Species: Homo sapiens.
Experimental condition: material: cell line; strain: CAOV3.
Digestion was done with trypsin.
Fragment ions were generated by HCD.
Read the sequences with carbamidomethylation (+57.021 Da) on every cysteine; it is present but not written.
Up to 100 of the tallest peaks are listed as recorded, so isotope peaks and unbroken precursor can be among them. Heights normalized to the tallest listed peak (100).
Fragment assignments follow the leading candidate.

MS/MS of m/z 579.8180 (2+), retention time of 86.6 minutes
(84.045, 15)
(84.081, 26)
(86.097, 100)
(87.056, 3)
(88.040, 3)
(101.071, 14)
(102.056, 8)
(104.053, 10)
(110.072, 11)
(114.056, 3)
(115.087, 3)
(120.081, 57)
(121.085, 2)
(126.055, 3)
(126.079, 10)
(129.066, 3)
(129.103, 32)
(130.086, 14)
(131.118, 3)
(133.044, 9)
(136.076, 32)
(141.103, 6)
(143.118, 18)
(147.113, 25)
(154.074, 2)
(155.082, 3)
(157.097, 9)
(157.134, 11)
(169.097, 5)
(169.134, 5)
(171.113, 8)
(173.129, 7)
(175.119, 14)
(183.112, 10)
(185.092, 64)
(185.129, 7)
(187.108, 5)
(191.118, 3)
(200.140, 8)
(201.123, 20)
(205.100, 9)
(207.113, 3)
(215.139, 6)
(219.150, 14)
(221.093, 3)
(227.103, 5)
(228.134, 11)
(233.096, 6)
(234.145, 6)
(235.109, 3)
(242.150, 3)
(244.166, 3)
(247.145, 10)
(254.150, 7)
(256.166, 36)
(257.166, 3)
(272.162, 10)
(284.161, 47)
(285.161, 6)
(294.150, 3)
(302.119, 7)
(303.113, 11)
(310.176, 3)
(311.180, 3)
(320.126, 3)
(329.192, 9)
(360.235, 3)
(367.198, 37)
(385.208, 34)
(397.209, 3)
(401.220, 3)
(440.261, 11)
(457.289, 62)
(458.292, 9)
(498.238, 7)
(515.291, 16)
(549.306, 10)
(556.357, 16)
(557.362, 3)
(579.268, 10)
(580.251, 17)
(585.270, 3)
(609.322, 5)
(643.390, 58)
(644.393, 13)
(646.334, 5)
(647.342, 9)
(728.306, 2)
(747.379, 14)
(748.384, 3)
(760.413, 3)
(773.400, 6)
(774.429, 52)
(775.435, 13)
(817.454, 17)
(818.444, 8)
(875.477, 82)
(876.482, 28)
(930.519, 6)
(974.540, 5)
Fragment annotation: 147.113 = y1 +K | 360.235 = y3 +GR | 457.289 = y4 +P | 556.357 = y5 +V | 643.390 = y6 +S | 774.429 = y7 +M | 875.477 = y8 +T | 974.540 = y9 +V | 114.056 = b1 +[Acetyl]-A | 185.092 = b2 +A | 284.161 = b3 +V | 385.208 = b4 +T | 129.103 = y1-18 | 130.086 = y1-17 | 440.261 = y4-17 | 367.198 = b4-18 | 498.238 = b5-18 | 585.270 = b6-18 | 157.097 = a2 | 256.166 = a3 | 143.118 = internal-AV-28 | 155.082 = internal-PG | 169.097 = internal-SV-18 | 171.113 = internal-AV | 173.129 = internal-VT-28 | 183.112 = internal-VT-18 | 187.108 = internal-SV | 201.123 = internal-VT | 205.100 = internal-TM-28 | 233.096 = internal-TM | 254.150 = internal-VPG | 272.162 = internal-AVT | 302.119 = internal-TMS-18 | 311.180 = internal-PGR | 320.126 = internal-TMS | 84.081 = immonium K-17 | 104.053 = immonium M | 257.166 = a3 13C | 285.161 = b3 13C | 458.292 = y4 13C | 557.362 = y5 13C | 644.393 = y6 13C | 775.435 = y7 13C | 876.482 = y8 13C
Leading candidate: [Acetyl]-AAVTMSVPGRK, very high, 99%
Modified residues: acetylation on the N-terminus
Elemental formula: C49H87N15O15S
Calculated monoisotopic mass: 1157.6227 Da
Error: -1.1 ppm
Cleavages seen: 9 of 10
Source protein: Myosin-14 (MYH14, Q7Z406)
Order not shown by the fragments: G9-R10